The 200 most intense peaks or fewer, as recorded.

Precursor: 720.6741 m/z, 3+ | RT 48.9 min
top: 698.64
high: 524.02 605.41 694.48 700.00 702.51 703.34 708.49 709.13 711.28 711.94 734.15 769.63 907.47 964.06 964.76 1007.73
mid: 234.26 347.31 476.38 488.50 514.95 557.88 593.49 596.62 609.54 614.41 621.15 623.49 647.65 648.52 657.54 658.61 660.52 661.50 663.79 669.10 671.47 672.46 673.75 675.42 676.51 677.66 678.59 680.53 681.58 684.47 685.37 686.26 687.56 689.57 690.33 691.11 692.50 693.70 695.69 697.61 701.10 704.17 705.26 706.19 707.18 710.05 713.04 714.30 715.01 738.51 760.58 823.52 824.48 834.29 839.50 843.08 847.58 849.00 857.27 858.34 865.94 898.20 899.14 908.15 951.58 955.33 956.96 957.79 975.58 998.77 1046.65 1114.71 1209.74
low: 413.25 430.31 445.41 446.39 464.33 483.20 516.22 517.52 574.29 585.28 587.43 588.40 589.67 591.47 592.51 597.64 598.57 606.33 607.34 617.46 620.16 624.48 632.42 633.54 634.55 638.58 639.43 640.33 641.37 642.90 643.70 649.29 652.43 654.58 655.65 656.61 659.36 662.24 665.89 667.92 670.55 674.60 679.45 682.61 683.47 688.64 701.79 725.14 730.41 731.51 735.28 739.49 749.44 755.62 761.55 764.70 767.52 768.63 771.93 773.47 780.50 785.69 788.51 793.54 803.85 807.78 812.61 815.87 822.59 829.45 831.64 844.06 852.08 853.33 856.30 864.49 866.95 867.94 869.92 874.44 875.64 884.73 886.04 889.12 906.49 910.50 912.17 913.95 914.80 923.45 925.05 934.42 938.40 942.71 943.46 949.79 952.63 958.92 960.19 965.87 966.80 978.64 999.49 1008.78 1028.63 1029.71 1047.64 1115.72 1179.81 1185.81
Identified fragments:
  234.26 y2
  347.31 y3
  476.38 y4
  623.49 y5
  694.48 y6
  823.52 y7
  951.58 y8
  1114.71 y9
  557.88 y9^2
  593.49 y10^2
  657.54 y11^2
  822.59 y14^2
  865.94 y15^2
  430.31 b4
  632.42 b6
  975.58 b9
  488.50 b9^2
  1046.65 b10
  524.02 b10^2
  605.41 b11^2
  734.15 b13^2
  769.63 b14^2
  843.08 b15^2
  907.47 b16^2
  964.06 b17^2
  1007.73 b18^2
  413.25 b4-NH3
  614.41 b6-H2O
  829.45 b8-H2O
  624.48 y5 iso1
  824.48 y7 iso1
  952.63 y8 iso1
  1047.64 b10 iso1
  1115.72 y9 iso1
Candidates:
- QTTVSN[Deamidated]SQQAYQEAFEISK | likely
- QTTVSNSQ[Deamidated]QAYQEAFEISK | unlikely
- QTTVSNSQQ[Deamidated]AYQEAFEISK | unlikely
From protein: 14-3-3 protein beta/alpha (Ywhab, Q9CQV8); Location: 141-159; Protein's organism: Mus musculus; Measured neutral mass: 2159.000 Da

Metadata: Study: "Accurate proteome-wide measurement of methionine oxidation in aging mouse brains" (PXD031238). Species: Mus musculus. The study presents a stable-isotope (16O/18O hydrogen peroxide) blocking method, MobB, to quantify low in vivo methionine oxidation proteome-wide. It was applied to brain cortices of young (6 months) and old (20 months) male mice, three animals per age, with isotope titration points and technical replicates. Digestion was done with trypsin. Instrument used: Orbitrap Fusion Lumos. Fragmentation used: CID. Fragment masses are of low resolution, good to about 0.5 m/z.